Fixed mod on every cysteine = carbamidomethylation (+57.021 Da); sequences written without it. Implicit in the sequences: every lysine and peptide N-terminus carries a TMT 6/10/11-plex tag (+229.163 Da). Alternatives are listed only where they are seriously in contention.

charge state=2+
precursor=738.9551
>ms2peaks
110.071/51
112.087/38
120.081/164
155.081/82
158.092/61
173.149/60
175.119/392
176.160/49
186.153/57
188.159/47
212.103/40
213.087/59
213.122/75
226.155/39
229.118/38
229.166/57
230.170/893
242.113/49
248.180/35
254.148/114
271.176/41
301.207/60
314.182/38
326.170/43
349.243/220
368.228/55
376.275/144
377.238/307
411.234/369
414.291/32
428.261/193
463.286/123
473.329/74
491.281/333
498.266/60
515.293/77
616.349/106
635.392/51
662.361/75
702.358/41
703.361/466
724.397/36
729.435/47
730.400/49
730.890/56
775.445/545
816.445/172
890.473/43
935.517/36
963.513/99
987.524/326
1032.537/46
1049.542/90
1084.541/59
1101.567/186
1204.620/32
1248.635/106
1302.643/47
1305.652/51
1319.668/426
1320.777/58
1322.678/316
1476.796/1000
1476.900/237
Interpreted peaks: 230.17 -> cleaved tag; 301.21 -> b1; 376.28 -> y1; 414.29 -> b2; 473.33 -> a3; 616.35 -> b4; 635.39 -> y4; 729.44 -> b5; 1476.90 -> precursor
Putative peptide: ALSDLISATK
P(correct): 90%
Modifications: only the fixed ones; Calculated mass: 1475.8965 Da; Precursor mass error: -0.6 ppm; Share of listed intensity explained: 18%; Bond coverage: 6 of 9; Protein match: Talin-2 (TLN2, Q9Y4G6); Protein positions: 2091-2100; Stretches of unproven order: S3-D4, S7-T9

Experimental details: Sample organism: Homo sapiens. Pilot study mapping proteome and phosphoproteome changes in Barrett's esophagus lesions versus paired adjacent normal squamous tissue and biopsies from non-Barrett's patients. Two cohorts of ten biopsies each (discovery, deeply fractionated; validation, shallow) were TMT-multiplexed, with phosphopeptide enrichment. Sample details: material: esophageal biopsy; multiplexed: Barrett's esophagus, paired adjacent normal and non-Barrett's control biopsies. Digested with trypsin. Measured on Q Exactive HF-X. Fragment peaks have been charge-reduced to 1+ wherever their charge could be determined.